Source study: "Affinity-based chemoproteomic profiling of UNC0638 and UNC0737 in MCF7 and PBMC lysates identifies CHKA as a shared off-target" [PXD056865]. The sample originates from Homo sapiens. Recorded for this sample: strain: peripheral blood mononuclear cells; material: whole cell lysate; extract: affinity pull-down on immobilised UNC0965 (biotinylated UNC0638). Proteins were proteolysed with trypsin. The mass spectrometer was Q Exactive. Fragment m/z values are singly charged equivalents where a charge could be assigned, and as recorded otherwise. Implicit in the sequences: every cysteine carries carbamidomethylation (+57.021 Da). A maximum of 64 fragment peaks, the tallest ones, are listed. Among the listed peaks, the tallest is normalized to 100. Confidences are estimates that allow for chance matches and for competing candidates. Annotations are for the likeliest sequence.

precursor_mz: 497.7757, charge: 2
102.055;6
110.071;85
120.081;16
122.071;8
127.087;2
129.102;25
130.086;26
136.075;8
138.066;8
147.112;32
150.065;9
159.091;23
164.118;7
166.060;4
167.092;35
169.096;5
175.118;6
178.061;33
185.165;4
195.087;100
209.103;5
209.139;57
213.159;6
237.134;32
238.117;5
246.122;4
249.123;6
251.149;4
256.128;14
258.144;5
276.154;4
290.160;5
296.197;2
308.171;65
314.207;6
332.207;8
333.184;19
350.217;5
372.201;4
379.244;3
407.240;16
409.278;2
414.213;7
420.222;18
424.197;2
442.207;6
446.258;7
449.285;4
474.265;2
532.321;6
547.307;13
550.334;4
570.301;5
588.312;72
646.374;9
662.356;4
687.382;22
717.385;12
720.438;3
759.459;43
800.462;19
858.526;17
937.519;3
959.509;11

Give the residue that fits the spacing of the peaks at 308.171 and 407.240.
Observed difference: 99.069. Matching residue: valine (V). Residue mass: 99.068.

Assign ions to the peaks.
110.07	immonium H
129.10	y1-H2O
130.09	y1-NH3
147.11	y1
159.09	immonium W
167.09	a2
169.10	internal-PA
185.17	internal-LV-CO
195.09	b2
213.16	internal-LV
238.12	internal-PAS-H2O
251.15	internal-HL
256.13	internal-PAS
290.16	b3-H2O
308.17	b3
350.22	internal-HLV
379.24	a4
407.24	b4
420.22	y3
442.21	internal-PASW
570.30	y5-H2O
588.31	y5
662.36	b7
687.38	y6
800.46	y7
937.52	y8

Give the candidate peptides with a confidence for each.
GHLVPASWK
Match probability: 0.99

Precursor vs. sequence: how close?
Against the calculated m/z of 497.7771, the error is -2.8 ppm.

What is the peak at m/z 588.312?
Assignment for m/z 588.312: y5, i.e. the last 5 residues (PASWK), charge 1+.

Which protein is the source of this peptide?
Tyrosine-protein kinase JAK3 (JAK3, P52333), residues 616 to 624.

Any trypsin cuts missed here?
No missed cleavages.